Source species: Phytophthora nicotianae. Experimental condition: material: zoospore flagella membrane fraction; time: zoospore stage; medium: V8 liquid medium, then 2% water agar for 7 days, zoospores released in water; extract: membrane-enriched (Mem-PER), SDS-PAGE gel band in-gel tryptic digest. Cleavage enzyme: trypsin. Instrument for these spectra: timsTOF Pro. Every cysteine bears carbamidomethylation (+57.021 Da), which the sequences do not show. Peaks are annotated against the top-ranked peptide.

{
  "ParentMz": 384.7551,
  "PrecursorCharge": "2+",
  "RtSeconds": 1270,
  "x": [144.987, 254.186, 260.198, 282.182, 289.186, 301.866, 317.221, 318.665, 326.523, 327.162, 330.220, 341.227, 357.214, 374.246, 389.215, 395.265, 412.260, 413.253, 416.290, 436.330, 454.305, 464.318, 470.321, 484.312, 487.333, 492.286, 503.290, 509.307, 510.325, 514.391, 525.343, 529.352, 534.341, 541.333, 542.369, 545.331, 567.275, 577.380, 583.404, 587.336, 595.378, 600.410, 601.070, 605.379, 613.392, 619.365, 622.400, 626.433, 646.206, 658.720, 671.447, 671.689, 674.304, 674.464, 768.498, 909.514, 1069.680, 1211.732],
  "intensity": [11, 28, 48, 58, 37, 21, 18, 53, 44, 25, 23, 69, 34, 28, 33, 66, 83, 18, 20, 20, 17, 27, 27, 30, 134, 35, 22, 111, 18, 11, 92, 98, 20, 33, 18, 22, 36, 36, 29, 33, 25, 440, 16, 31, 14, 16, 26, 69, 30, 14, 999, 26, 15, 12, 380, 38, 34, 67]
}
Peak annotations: {"y2 +IK": 260.198, "y3 +N": 374.246, "y4 +L": 487.333, "y5 +L": 600.410, "y6 +A": 671.447, "b3 +PAL": 282.182, "b4 +L": 395.265, "b5 +N": 509.307, "b6 +I": 622.400, "y3-17": 357.214, "b5-17": 492.286, "a3": 254.186, "parent": 768.498, "int(ALLN)": 412.260, "int(LLNI)": 454.305}
Plausible peptides: {"PALLNIK": "tentative", "PALINIK": "tentative"}
Mass alone cannot separate the I and L versions.
Precursor neutral mass: 767.496 Da